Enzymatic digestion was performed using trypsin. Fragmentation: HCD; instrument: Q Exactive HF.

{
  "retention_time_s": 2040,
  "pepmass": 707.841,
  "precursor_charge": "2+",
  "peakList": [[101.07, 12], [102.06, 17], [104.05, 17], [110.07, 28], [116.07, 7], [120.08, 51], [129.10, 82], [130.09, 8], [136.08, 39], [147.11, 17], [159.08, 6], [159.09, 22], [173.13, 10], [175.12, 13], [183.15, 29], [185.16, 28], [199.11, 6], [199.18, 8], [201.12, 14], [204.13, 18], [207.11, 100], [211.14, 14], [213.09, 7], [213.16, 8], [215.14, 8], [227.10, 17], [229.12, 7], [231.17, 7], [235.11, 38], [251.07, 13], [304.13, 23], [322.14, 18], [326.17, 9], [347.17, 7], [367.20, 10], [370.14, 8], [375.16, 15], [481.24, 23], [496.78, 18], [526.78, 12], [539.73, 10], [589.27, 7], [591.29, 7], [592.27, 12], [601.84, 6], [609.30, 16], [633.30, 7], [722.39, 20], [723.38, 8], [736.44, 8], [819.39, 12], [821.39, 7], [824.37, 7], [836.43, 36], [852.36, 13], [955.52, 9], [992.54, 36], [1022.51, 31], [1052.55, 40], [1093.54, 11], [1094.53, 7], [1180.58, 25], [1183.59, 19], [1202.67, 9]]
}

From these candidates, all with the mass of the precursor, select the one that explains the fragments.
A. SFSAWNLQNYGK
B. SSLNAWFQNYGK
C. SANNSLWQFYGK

A, peptide SFSAWNLQNYGK.

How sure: 0.99
Matched peaks:
- 207.11: a2
- 129.10: y1-H2O
- 120.08: imm. F
- 136.08: imm. Y
- 235.11: b2
- 836.43: y7
- 1022.51: y8
- 1180.58: y10
- 481.24: y4
- 304.13: b3-H2O
- 159.09: imm. W
- 722.39: y6
- 322.14: b3
- 204.13: y2
- 147.11: y1
- 609.30: y5
- 375.16: b4-H2O
- 592.27: y5-NH3
- 101.07: imm. Q
- 1093.54: y9
- 367.20: y3
- 130.09: y1-NH3
- 159.08: internal SA